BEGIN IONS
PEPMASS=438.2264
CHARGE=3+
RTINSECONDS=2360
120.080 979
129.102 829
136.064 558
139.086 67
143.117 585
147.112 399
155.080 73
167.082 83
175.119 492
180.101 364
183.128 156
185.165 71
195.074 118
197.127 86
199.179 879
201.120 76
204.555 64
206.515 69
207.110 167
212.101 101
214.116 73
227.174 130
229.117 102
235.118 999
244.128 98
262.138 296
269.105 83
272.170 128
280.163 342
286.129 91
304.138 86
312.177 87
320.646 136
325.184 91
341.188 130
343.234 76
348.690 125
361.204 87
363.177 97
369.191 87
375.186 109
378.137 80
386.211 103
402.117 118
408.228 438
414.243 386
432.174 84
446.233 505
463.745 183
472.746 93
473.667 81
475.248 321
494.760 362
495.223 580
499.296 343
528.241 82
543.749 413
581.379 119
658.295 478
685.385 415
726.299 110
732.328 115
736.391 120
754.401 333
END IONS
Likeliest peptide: ILPHS[Phospho]PINVDK
ID confidence: 99%
Competing matches: -
PTMs: phosphorylation on S5; Chemical formula: C56H94N15O19P; Theoretical neutral mass: 1311.6588 Da; Share of listed intensity explained: 38%; Backbone bonds with an ion: 7 of 10; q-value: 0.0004; Residues the ladder does not order: H4-S5, P6-I7
Fragment annotation: a2 (199.18); y1-H2O (129.10); y8++ (495.22); y8-H3PO4++ (446.23); y6 (685.39); y9++ (543.75); y1 (147.11); y9-H3PO4++ (494.76); y7-H3PO4 (754.40); y4 (475.25); y2 (262.14); b2 (227.17); internal PHS[Phospho] (402.12); y2-H2O (244.13); internal PIN (325.18); y3 (361.20); internal S[Phospho]PI (378.14)

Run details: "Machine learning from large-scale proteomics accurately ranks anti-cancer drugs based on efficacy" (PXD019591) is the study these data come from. The analysed material came from Homo sapiens. The sample was digested using trypsin. The spectra were recorded on Q Exactive Plus.